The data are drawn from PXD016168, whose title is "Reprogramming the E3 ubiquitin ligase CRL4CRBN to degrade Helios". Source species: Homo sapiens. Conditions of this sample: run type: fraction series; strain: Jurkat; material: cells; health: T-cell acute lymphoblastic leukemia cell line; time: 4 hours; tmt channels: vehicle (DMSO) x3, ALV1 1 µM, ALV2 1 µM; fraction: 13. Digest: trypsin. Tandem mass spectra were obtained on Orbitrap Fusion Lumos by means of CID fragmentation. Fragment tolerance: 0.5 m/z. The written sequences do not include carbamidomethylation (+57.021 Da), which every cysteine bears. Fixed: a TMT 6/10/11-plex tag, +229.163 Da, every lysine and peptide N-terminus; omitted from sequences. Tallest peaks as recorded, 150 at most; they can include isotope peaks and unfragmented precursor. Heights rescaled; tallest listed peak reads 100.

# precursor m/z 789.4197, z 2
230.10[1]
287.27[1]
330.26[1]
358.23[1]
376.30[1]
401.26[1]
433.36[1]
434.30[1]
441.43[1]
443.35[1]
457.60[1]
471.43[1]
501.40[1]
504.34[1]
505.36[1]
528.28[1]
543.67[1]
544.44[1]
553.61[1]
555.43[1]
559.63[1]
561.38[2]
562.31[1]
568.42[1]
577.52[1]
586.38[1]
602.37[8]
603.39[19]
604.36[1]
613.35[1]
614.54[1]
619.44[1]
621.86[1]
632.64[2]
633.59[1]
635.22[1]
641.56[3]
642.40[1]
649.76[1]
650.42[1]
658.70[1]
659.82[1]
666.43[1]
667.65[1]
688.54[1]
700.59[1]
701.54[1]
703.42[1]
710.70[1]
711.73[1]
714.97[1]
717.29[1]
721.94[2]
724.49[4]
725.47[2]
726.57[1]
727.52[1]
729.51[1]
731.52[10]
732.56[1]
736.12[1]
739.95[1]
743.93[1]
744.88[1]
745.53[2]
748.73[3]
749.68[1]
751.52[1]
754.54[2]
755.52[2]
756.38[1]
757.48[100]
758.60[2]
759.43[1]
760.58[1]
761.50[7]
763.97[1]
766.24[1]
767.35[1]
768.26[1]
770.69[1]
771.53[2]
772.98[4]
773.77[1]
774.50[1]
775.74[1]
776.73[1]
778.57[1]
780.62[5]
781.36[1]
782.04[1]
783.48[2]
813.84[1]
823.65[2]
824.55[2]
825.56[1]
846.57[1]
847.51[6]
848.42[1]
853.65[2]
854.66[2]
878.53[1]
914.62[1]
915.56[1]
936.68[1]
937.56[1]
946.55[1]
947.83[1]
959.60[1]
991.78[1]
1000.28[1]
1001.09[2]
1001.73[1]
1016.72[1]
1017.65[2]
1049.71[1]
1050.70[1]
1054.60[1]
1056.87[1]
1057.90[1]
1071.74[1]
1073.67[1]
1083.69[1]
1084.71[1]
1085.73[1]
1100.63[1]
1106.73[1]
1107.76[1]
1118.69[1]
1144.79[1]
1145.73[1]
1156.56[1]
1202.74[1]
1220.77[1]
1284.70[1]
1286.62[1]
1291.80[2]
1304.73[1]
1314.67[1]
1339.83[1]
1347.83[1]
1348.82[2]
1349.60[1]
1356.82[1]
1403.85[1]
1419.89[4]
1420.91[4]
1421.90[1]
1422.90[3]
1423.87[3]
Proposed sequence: QM[+15.9949]NIDVATWVR
Confidence in the match: 0.90
Modified residues: oxidation on M2; Monoisotopic mass: 1576.8235 Da; Precursor error: +0.9 ppm; Share of listed intensity explained: 13%; Cleavages seen: 3 of 10; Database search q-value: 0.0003; Protein match: Serine/threonine-protein kinase N1 (PKN1, Q16512); Position in protein: 507-517; Order not fixed by the main ion series: Q1-D5, T8-R11
Matched peaks: 561.38 [y4], 562.31 [y4 M+1], 602.37 [b3-NH3], 632.64 [y5], 633.59 [y5 M+1], 731.52 [y6], 732.56 [y6 M+1], 780.62 [parent-H2O^2], 847.51 [b5], 848.42 [b5 M+1], 1017.65 [b7]